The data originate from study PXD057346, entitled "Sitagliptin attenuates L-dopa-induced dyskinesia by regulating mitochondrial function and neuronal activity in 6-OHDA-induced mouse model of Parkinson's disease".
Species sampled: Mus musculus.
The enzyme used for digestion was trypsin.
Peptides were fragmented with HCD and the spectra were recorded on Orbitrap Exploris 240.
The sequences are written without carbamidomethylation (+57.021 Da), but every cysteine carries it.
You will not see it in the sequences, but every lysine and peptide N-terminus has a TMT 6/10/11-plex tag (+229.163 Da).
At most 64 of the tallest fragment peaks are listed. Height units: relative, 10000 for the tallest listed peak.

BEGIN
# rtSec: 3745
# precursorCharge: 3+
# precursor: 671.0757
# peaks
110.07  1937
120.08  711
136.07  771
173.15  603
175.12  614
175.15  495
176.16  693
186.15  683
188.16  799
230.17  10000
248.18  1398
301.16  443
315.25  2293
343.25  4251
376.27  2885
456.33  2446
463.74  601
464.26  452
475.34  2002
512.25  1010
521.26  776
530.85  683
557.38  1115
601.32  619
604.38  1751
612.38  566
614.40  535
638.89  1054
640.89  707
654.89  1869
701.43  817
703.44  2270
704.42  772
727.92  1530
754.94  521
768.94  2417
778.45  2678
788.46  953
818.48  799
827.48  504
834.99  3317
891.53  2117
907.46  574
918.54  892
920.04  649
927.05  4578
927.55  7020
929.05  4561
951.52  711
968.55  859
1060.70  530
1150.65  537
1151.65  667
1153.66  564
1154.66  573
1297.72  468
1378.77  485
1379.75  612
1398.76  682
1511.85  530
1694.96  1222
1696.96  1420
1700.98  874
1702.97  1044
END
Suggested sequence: LLTGSSYKVEVK
Confidence in the match: 99%
Theoretical neutral mass: 2010.2334 Da
Mass error: -14.0 ppm
Intensity explained: 51%
Cleavages seen: 11 of 11
From protein: CB1 cannabinoid receptor-interacting protein 1 (Cnrip1, Q5M8N0)
Residues: 40-51
Taxon: Mus musculus
Peak identities:
* 376.27 = y(1)
* 475.34 = y(2)
* 604.38 = y(3)
* 703.44 = y(4)
* 1060.70 = y(5)
* 530.85 = y(5)++
* 612.38 = y(6)++
* 727.92 = y(9)++
* 778.45 = y(10)++
* 834.99 = y(11)++
* 343.25 = b(1)
* 456.33 = b(2)
* 557.38 = b(3)
* 614.40 = b(4)
* 701.43 = b(5)
* 788.46 = b(6)
* 951.52 = b(7)
* 654.89 = b(8)++
* 704.42 = b(9)++
* 768.94 = b(10)++
* 818.48 = b(11)++
* 315.25 = a(1)
* 136.07 = immonium Y
* 230.17 = whole tag